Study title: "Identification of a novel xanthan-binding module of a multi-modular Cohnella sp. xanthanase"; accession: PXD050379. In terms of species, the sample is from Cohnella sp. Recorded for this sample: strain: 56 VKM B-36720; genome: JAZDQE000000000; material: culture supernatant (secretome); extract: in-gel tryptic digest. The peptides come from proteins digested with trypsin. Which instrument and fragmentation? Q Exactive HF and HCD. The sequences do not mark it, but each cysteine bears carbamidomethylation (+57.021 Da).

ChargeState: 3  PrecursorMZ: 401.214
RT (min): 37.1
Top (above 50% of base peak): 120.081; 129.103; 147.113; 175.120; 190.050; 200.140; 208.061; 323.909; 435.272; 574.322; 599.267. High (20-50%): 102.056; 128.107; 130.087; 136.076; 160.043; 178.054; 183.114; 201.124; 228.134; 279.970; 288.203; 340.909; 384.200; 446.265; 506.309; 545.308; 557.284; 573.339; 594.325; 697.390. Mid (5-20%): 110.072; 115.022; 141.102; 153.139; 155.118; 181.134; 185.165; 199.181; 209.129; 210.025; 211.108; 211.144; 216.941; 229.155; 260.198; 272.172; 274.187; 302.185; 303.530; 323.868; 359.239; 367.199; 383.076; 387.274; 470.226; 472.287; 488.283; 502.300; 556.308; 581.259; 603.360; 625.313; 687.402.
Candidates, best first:
1. KPEDEPAFIR, probability 0.99
PTMs: none
Chemical formula: C54H84N14O17
Calculated mass: 1200.6139 Da
Cleavages seen: 6 of 9
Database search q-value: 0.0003
From protein: DJ-1/PfpI/YhbO family deglycase/protease (KB449_26485, A0ABT6TP51)
Location: 160-169
Residues whose order the peaks leave open: K1-D4
Assignments: [(175.120, "y1"), (435.272, "y3"), (599.267, "b5"), (120.081, "imm F"), (506.309, "y4"), (288.203, "y2"), (102.056, "imm E"), (603.360, "y5"), (302.185, "y5++"), (209.129, "b2-NH3"), (470.226, "b4"), (581.259, "b5-H2O")]